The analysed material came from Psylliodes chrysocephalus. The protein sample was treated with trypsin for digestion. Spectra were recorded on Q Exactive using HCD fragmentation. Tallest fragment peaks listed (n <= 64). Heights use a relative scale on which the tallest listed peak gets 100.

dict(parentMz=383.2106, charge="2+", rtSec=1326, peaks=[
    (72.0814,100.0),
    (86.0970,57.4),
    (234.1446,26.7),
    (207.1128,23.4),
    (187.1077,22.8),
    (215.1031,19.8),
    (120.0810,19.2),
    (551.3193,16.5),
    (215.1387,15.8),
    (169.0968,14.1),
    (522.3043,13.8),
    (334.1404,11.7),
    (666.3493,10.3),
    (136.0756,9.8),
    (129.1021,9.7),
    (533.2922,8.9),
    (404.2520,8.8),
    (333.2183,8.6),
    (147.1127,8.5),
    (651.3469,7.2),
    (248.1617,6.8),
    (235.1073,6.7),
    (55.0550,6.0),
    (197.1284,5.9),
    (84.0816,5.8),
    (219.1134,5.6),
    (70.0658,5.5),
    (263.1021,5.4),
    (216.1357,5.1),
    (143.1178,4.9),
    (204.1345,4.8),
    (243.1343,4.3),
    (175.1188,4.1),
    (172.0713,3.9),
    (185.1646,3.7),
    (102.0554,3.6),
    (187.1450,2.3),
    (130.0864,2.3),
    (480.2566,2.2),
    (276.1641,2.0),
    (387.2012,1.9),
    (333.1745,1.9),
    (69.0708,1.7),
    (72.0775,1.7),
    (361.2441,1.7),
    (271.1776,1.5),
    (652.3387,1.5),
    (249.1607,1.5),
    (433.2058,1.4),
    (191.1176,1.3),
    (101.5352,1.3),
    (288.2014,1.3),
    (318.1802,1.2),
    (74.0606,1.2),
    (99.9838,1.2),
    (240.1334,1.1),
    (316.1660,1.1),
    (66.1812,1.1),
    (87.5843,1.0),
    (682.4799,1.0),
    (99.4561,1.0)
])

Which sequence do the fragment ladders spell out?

The 2+ precursor at m/z 383.2106 corresponds to a neutral mass of 764.407 Da.

y series (read from the C-terminus; start 19.018, water plus a proton):
y1 147.1127: +128.0949 = K
y2 234.1446: +87.0319 = S
y3 333.2183: +99.0737 = V
y4 404.2520: +71.0337 = A
y5 551.3193: +147.0673 = F
y6 666.3493: +115.0300 = D
MH+ minus the last y ion: 99.06 = V

For the b series, read from the N-terminus and start from a proton (1.007):
b2 215.1031: +214.0958 = a gap that may be D + V (this step gives no order)
b4 433.2058: +218.1027 = a gap that may be A + F (this step gives no order)
Between the last b ion and the whole peptide (MH+ - H2O): 314.20 = residues not identified by this step

VDFAVSK, calculated mass 764.407 Da, is the peptide that was matched.

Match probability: 99%
Fragment ions:
72.0814 Imm-V
84.0816 Imm-K-NH3
120.0810 Imm-F
129.1021 y1-H2O
130.0864 y1-NH3
147.1127 y1
187.1077 a2
191.1176 int FA-CO
215.1031 b2
216.1357 y2-H2O
219.1134 int FA
234.1446 y2
235.1073 int DF-CO
263.1021 int DF
276.1641 y5²⁺
318.1802 int FAV
333.2183 y3
334.1404 int DFA
404.2520 y4
433.2058 b4
551.3193 y5
666.3493 y6